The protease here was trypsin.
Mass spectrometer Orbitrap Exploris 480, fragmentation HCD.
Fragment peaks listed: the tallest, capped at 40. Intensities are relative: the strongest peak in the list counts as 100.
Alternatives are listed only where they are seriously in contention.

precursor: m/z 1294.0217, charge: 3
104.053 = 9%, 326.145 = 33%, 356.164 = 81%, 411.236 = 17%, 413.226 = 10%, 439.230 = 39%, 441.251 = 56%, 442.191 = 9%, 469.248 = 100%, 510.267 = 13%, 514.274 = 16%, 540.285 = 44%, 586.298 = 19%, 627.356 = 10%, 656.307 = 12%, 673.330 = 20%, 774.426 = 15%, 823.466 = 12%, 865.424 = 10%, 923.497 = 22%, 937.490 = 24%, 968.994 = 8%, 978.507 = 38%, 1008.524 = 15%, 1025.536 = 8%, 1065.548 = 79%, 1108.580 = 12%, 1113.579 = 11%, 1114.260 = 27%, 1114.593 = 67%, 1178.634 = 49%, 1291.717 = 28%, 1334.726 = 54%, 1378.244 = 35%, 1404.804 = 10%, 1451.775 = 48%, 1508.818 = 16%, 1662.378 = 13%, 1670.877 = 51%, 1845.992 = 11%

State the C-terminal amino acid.
Arginine, symbol R.

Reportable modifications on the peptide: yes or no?
Yep: cyclisation to pyroglutamate on the N-terminus.

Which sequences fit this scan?
  (-17.03)-QLMLAPNNIFSPASGKPIATPTQDIILGAYFLTHTR | very high

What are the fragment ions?
469.248 b4
356.164 b3
1065.548 y9
441.251 a4
1334.726 y25^2
1670.877 y31^2
1178.634 y10
1451.775 y27^2
540.285 b5
439.230 internal PNNI
978.507 b9
1378.244 y26^2
326.145 internal PNN
1291.717 y11
937.490 y7
923.497 y16^2
673.330 internal PNNIFS
586.298 internal PNNIF
514.274 y4
1008.524 y8
774.426 y6
1662.378 y31-NH3^2
1108.580 b22-NH3^2
1845.992 y16
413.226 y3
865.424 b8
1404.804 y12
627.356 y5
442.191 internal PTQD
104.053 immonium M

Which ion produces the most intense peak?
Peak at m/z 469.248, assigned b4: the first 4 residues (QLML), charge 1+.

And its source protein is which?
DNA-directed RNA polymerase subunit beta' (rpoC, B2UQY1), residues 486 to 521.